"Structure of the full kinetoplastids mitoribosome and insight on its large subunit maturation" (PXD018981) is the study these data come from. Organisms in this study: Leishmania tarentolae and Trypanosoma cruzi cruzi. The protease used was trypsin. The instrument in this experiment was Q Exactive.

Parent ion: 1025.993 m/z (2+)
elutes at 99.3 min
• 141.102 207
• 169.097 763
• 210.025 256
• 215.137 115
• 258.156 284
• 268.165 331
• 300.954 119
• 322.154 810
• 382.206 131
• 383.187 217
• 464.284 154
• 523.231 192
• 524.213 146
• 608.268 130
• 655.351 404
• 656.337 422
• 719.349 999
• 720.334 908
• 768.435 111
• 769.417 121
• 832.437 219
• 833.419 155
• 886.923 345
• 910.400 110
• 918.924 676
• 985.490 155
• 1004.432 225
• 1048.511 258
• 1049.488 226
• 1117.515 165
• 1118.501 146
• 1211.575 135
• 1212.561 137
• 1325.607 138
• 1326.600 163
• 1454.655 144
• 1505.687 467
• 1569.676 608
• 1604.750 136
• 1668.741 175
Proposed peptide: LTPAVN(+0.98)ENYTDIPVSNM(+15.99)R - 60%; alternatively LTPAVNENYTDIPVSN(+0.98)M(+15.99)R - 35%
Precursor neutral mass: 2049.971 Da
Ion assignments under the best match: 719.349 -> y6; 322.154 -> y2; 169.097 -> internal-PA; 918.924 -> y16++; 1569.676 -> y13; 1505.687 -> y13-CH4SO; 655.351 -> y6-CH4SO; 886.923 -> y16-CH4SO++; 268.165 -> internal-PAV; 258.156 -> y2-CH4SO; 1048.511 -> y9; 832.437 -> y7; 141.102 -> internal-PA-CO; 523.231 -> y4; 1668.741 -> y14; 1326.600 -> y11 isotope; 464.284 -> b5-H2O; 1454.655 -> y12; 1325.607 -> y11; 1604.750 -> y14-CH4SO; 1211.575 -> y10; 215.137 -> b2; 768.435 -> y7-CH4SO; 910.400 -> y16-NH3++